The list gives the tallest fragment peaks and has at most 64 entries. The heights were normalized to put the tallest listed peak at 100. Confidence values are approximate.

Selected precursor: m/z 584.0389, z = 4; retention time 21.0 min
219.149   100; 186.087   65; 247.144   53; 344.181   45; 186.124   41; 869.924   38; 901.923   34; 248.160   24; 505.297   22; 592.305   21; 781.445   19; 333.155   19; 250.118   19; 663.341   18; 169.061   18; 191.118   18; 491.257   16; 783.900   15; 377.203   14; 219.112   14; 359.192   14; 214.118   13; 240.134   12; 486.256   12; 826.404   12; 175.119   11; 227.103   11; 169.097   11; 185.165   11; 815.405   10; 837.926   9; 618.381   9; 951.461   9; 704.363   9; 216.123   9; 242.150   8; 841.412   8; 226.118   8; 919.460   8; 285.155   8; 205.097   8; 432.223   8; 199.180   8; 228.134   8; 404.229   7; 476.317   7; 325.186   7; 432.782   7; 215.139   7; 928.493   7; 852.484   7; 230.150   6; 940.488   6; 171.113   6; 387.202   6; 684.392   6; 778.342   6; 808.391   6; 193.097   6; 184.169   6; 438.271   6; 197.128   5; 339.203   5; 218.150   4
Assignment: VFANVGDAM(ox)REGM(ox)AAYIKETK [0.90]
Elemental formula: C100H161N27O33S2 | Mass error: +3.1 ppm | Intensity explained: 41% | Bond coverage: 9 of 20 | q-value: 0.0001 | Protein match: 3-methyl-2-oxobutanoate hydroxymethyltransferase (panB, C7GCJ1) | Protein positions: 235-255 | Neutral mass: 2332.126 Da
Peak annotations: 248.160 (y2), 377.203 (y3), 505.297 (y4), 618.381 (y5), 781.445 (y6), 852.484 (y7), 901.923 (y16^2), 951.461 (y17^2), 247.144 (b2), 432.223 (b4), 230.150 (y2-H2O), 359.192 (y3-H2O), 869.924 (y16-CH4SO^2), 919.460 (y17-CH4SO^2), 219.149 (a2), 404.229 (a4), 285.155 (ANV internal), 333.155 (FAN internal)

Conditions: The sample was sourced from Roseburia intestinalis L1-82. The sample: strain: L1-82; genome: PRJNA30005; medium: YCFA with 0.5% glucose; time: mid-exponential phase. The proteins underwent trypsin digestion. Mass spectrometer Q Exactive, fragmentation HCD.